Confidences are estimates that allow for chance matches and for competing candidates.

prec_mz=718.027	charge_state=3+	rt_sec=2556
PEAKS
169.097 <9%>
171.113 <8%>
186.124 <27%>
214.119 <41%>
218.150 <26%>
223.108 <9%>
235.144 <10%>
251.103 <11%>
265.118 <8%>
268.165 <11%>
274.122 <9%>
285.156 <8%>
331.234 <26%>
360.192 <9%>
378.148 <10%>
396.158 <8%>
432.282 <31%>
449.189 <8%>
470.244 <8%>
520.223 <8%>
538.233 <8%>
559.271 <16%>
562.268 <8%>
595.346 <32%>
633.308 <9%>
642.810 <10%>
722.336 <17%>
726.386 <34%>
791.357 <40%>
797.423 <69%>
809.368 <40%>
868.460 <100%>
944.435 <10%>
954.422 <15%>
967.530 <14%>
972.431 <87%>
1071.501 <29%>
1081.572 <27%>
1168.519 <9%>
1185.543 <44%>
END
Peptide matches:
- KVDTDYSYVNVAAMYTLAK 99%
Modified residues: none | Formula: C97H150N22O31S | Theoretical neutral mass: 2151.0558 Da | Bond coverage: 13 of 18 | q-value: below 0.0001 | Protein's organism: Aliivibrio salmonicida | Residues whose order the peaks leave open: K1-D5, A18-K19
Assigned peaks: y2 = 218.15 | y3 = 331.23 | y4 = 432.28 | y5 = 595.35 | y6 = 726.39 | y7 = 797.42 | y8 = 868.46 | y9 = 967.53 | y10 = 1081.57 | b5 = 559.27 | b6 = 722.34 | b7 = 809.37 | b8 = 972.43 | b9 = 1071.50 | b10 = 1185.54 | b11++ = 642.81 | b7-H2O = 791.36 | b8-H2O = 954.42 | b10-NH3 = 1168.52 | a8 = 944.44 | int. VA = 171.11 | int. VN-CO = 186.12 | int. VN = 214.12 | int. YS-CO = 223.11 | int. YS = 251.10 | int. YT = 265.12 | int. AAM = 274.12 | int. NVA = 285.16 | int. MYT-H2O = 378.15 | int. MYT = 396.16

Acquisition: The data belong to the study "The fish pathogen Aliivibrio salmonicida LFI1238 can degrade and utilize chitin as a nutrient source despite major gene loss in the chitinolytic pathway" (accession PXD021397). The sample was prepared from Aliivibrio salmonicida LFI1238. Experimental condition: strain: LFI1238; medium: minimal medium with 1% beta-chitin as sole carbon source; time: mid-exponential phase. Proteins were proteolysed with trypsin. MS2 spectra: HCD, acquired on Q Exactive.